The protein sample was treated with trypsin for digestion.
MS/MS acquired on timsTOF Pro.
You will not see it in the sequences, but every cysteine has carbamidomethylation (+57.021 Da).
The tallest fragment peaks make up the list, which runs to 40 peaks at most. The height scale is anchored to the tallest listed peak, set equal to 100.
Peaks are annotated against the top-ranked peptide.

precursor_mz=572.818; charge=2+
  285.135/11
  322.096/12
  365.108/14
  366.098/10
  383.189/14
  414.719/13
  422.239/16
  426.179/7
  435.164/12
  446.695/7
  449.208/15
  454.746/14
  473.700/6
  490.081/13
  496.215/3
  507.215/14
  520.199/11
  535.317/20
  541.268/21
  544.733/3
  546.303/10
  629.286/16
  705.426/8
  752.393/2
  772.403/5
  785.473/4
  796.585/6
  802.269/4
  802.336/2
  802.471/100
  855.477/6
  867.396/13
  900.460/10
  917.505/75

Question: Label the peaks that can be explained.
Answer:
m/z 422.239: y3
m/z 535.317: y4
m/z 705.426: y6
m/z 802.471: y7
m/z 917.505: y8
m/z 383.189: internal DPAV

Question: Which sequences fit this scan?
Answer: VQDPAVLQFK, probability 99%

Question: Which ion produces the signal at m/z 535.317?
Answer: m/z 535.317 is due to y4, that is, the last 4 residues (LQFK), charge 1+.

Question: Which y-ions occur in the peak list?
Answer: y3, y4, y6, y7 and y8.

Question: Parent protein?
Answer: Cingulin (CGN, F1MYN2), residues 295 to 304.